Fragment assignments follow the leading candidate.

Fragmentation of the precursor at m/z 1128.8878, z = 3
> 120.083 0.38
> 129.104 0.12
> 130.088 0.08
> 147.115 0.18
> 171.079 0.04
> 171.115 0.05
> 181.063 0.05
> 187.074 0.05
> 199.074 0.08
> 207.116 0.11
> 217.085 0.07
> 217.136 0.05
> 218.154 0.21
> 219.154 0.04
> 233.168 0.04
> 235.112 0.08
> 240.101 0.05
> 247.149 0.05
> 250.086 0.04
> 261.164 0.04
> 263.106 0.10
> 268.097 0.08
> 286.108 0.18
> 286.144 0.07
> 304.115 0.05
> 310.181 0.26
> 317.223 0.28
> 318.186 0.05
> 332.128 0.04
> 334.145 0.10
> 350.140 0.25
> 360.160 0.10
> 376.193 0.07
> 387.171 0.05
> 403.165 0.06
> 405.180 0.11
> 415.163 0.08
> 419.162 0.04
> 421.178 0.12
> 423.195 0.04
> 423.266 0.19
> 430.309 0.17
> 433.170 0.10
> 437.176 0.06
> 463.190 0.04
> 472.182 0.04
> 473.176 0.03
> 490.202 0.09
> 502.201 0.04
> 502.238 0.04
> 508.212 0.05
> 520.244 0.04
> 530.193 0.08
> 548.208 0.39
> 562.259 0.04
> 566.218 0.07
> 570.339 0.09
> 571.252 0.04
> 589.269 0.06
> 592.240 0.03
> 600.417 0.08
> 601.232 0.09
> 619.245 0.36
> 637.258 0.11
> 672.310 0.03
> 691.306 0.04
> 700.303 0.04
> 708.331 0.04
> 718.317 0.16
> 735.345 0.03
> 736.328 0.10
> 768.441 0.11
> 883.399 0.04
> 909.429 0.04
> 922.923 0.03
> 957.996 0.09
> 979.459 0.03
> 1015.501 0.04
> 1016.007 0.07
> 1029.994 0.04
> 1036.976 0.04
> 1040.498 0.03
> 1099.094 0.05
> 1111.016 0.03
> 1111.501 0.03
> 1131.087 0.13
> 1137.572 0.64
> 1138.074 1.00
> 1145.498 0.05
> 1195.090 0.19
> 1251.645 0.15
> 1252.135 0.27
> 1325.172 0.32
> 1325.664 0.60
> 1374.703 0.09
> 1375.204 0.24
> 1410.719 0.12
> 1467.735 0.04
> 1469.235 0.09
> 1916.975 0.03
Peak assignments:
ion	m/z
immonium F	120.08
b2-H2O	199.07
b2	217.09
b3-H2O	286.11
internal DAV	286.14
b3	304.12
b4-H2O	433.17
b5-H2O	548.21
b5	566.22
b6-H2O	619.25
b6	637.26
b7-H2O	718.32
b7	736.33
b8	883.40
y17^2	958.00
y18^2	1015.50
y18^2 13C	1016.01
b10	1111.50
y20^2	1137.57
y20^2 13C	1138.07
y21^2	1195.09
y22^2	1251.65
y22^2 13C	1252.14
y23^2	1325.17
y23^2 13C	1325.66
y24^2	1374.70
y24^2 13C	1375.20
y26^2	1467.74
Ranked matches:
* ESSFDAVFLDPFDN(+0.98)C(+57.02)GLIVAKYFSLPSVVF, probability 90%
Elemental formula: C160H230N32O47S | Mass error: +3.1 ppm | Share of listed intensity explained: 52% | Source protein: UDP-glucuronosyltransferase 1A9 (UGT1A9, O60656) | Residues: 139-168 | Measured neutral mass: 3383.642 Da | Order not fixed by the main ion series: E1-S2, P11-F12, N14-F30

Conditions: Sample from Homo sapiens. Fragmentation: HCD.